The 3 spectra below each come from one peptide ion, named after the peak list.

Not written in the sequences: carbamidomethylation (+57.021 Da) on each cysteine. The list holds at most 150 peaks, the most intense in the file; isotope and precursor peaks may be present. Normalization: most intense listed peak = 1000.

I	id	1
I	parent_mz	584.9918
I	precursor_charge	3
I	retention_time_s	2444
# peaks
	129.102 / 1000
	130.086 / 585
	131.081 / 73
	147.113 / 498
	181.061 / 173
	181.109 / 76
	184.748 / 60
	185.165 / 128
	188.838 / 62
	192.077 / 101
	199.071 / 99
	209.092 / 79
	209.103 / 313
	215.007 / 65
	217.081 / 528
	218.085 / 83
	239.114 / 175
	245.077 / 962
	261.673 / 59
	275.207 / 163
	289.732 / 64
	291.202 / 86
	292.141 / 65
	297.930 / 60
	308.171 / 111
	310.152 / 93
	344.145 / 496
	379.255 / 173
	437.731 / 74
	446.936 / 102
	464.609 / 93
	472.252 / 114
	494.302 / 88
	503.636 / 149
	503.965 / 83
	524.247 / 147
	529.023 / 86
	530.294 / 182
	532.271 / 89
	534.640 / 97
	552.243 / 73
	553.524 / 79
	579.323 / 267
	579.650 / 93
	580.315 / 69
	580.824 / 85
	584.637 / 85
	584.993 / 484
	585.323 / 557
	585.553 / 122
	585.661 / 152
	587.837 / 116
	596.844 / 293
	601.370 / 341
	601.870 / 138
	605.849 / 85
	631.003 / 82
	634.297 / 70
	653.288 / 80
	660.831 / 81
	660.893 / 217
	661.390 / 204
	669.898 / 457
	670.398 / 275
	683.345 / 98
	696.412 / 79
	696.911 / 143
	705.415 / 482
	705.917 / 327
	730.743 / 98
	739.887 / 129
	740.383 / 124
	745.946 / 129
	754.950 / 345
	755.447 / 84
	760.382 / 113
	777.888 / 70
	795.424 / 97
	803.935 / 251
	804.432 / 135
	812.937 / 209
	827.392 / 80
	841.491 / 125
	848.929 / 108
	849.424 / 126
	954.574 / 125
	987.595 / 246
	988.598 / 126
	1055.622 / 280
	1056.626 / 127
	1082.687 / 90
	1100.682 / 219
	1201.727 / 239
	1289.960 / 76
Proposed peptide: DEVAHTITENRVLKK
Estimated confidence: confident, 99%
Peak annotations: y_1 147.113; y_2 275.207; y_6 2+ 379.255; y_8 987.595; y_8 2+ 494.302; y_9 1100.682; y_10 1201.727; y_10 2+ 601.370; y_11 2+ 669.898; y_12 2+ 705.415; y_13 2+ 754.950; y_13 3+ 503.636; b_2 245.077; b_3 344.145; b_5 552.243; b_6 653.288; b_12 2+ 683.345; b_13 2+ 739.887; b_14 2+ 803.935; y_1-H2O 129.102; y_1-NH3 130.086; y_11-H2O 2+ 660.893; y_12-H2O 2+ 696.412; y_12-NH3 2+ 696.911; y_13-H2O 2+ 745.946; b_14-NH3 2+ 795.424; a_2 217.081; a_5 524.247; precursor-NH3 3+ 579.323; precursor 3+ 584.993; int(AH-CO) 181.109; int(AH) 209.103; int(HT) 239.114; int(AHT-H2O) 292.141; int(VAH) 308.171; int(AHT) 310.152; a_2 iso1 218.085; y_13 3+ iso1 503.965; precursor 3+ iso1 585.323; precursor 3+ iso2 585.661; y_10 2+ iso1 601.870; y_11-H2O 2+ iso1 661.390; y_11 2+ iso1 670.398; y_12 2+ iso1 705.917; b_13 2+ iso1 740.383; y_13 2+ iso1 755.447; b_14 2+ iso1 804.432; y_8 iso1 988.598

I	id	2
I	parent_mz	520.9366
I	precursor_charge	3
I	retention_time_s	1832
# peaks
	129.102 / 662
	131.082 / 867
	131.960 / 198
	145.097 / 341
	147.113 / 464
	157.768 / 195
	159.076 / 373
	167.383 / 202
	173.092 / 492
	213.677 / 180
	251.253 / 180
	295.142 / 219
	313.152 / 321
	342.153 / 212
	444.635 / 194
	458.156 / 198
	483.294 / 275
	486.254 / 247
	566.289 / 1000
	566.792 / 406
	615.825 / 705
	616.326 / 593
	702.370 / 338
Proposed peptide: SATAVGSERQLEANK
Estimated confidence: probable, 90%
Peak annotations: y_1 147.113; y_2 2+ 131.082; y_10 2+ 566.289; y_11 2+ 615.825; b_2 159.076; y_1-H2O 129.102; b_4-H2O 313.152; int(AT-CO) 145.097; int(AT) 173.092; y_10 2+ iso1 566.792; y_11 2+ iso1 616.326

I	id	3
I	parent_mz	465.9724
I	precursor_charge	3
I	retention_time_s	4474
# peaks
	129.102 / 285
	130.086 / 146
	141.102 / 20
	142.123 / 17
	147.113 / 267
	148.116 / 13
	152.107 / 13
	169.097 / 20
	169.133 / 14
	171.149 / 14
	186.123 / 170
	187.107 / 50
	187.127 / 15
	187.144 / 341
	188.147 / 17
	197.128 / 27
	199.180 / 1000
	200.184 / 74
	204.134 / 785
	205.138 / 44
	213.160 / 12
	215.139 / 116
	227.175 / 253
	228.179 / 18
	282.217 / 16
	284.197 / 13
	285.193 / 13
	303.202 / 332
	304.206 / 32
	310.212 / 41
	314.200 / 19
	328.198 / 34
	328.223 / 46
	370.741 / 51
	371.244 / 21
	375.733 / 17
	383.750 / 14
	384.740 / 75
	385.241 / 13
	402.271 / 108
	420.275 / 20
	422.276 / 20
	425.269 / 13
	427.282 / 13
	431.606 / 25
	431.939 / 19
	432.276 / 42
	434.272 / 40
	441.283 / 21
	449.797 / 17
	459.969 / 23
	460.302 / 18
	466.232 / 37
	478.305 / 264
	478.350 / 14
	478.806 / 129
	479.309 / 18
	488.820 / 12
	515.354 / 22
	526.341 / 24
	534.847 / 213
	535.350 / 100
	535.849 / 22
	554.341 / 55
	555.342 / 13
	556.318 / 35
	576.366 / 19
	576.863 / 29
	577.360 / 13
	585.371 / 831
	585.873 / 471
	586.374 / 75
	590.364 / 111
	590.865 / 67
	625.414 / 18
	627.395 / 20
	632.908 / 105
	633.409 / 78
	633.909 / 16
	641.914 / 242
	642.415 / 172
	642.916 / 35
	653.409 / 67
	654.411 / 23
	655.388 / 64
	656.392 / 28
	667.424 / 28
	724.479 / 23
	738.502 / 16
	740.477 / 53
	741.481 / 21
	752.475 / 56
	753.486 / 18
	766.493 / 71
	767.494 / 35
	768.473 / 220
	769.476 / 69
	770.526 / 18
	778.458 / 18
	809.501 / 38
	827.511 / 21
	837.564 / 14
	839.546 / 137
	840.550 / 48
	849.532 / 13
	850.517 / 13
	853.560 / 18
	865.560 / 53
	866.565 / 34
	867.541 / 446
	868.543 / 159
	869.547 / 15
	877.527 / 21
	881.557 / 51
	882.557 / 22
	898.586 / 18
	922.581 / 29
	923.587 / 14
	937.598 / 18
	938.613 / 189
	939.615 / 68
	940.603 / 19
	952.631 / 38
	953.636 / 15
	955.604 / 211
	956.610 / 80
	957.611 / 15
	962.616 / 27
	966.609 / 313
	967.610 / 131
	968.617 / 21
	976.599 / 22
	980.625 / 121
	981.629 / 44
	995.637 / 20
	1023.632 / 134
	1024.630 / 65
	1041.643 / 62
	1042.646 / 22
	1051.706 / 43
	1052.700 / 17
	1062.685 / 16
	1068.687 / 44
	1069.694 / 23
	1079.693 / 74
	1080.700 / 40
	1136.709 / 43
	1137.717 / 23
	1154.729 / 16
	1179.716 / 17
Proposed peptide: LLTLGQRVIVVGK
Estimated confidence: confident, 99%
Peak annotations: y_1 147.113; y_2 204.134; y_3 303.202; y_3 2+ 152.107; y_4 402.271; y_5 515.354; y_7 770.526; y_8 898.586; y_8 2+ 449.797; y_9 955.604; y_9 2+ 478.305; y_10 1068.687; y_10 2+ 534.847; y_11 2+ 585.371; y_12 2+ 641.914; b_2 227.175; b_3 328.223; b_8 881.557; b_8 2+ 441.283; y_1-H2O 129.102; y_1-NH3 130.086; y_2-H2O 186.123; y_2-NH3 187.107; y_3-H2O 285.193; y_11-H2O 2+ 576.366; y_11-NH3 2+ 576.863; y_12-H2O 2+ 632.908; b_3-H2O 310.212; b_8-H2O 2+ 432.276; b_9-H2O 2+ 488.820; a_2 199.180; a_8 853.560; precursor-H2O 3+ 459.969; int(LT-CO) 187.144; int(LT-H2O) 197.128; int(VI) 213.160; int(LT) 215.139; y_1 iso1 148.116; y_2-H2O iso1 187.127; int(LT-CO) iso1 188.147; a_2 iso1 200.184; y_2 iso1 205.138; b_2 iso1 228.179; y_3 iso1 304.206; precursor-H2O 3+ iso1 460.302; y_9 2+ iso1 478.806; y_9 2+ iso2 479.309; y_10 2+ iso1 535.350; y_10 2+ iso2 535.849; y_11-NH3 2+ iso1 577.360; y_11 2+ iso1 585.873; y_11 2+ iso2 586.374; y_12-H2O 2+ iso1 633.409; y_12-H2O 2+ iso2 633.909; y_12 2+ iso1 642.415; y_12 2+ iso2 642.916; b_8 iso1 882.557; y_9 iso1 956.610; y_9 iso2 957.611; y_10 iso1 1069.694

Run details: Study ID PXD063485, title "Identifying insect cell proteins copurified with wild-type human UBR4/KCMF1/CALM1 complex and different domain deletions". Sample origin: Trichoplusia ni. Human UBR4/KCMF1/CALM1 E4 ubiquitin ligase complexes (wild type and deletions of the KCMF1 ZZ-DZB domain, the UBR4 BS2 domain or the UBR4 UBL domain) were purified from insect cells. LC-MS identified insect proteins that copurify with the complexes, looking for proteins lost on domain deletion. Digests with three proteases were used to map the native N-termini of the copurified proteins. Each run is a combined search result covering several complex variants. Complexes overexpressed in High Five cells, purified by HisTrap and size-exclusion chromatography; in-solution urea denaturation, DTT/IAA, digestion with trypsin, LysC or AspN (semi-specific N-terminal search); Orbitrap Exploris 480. Sample details: strain: High Five cells; material: purified recombinant human UBR4/KCMF1/CALM1 complex with copurified insect proteins; extract: HisTrap affinity and size-exclusion purification. Protein cleavage by trypsin. Measured on Orbitrap Exploris 480 (HCD).